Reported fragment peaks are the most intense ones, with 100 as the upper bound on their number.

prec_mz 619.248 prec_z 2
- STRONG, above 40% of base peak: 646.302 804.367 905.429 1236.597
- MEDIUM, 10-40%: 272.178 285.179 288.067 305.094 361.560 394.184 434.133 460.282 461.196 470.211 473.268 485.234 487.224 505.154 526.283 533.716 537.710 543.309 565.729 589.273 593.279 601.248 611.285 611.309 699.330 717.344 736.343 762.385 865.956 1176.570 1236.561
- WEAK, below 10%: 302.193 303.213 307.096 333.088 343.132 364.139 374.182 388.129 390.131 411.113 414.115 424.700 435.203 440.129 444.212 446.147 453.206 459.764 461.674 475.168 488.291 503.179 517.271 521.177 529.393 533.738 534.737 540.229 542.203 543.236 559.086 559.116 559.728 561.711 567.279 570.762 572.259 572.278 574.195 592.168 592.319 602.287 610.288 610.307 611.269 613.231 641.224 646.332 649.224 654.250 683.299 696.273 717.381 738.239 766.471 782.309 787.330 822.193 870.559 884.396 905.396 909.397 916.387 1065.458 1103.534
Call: (cam)-DC(cam)TSAGNGDQR
Reliability: fair, 65%
Alternative assignments: D(cam)C(cam)TSAGNGDQR (speculative, 20%)
Same sequence; the site is what is uncertain.
Precursor neutral mass: 1236.481 Da
Peak labels, assuming the first: 804.367 -> y8, 646.302 -> y6, 589.273 -> y5, 699.330 -> y7-H2O, 305.094 -> a2, 434.133 -> b3, 574.195 -> b5-H2O, 649.224 -> b6, 1065.458 -> y10, 453.206 -> y9²⁺, 905.396 -> y9, 333.088 -> b2, 787.330 -> y8-NH3

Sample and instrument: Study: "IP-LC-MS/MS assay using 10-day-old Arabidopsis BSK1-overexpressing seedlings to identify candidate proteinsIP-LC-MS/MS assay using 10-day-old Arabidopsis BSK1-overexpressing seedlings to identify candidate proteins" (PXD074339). The material is from Arabidopsis thaliana. The sample: material: seedlings; time: 10 days; extract: anti-GFP immunoprecipitation. Proteolytic enzyme: trypsin. Data were collected with CID fragmentation on timsTOF Pro.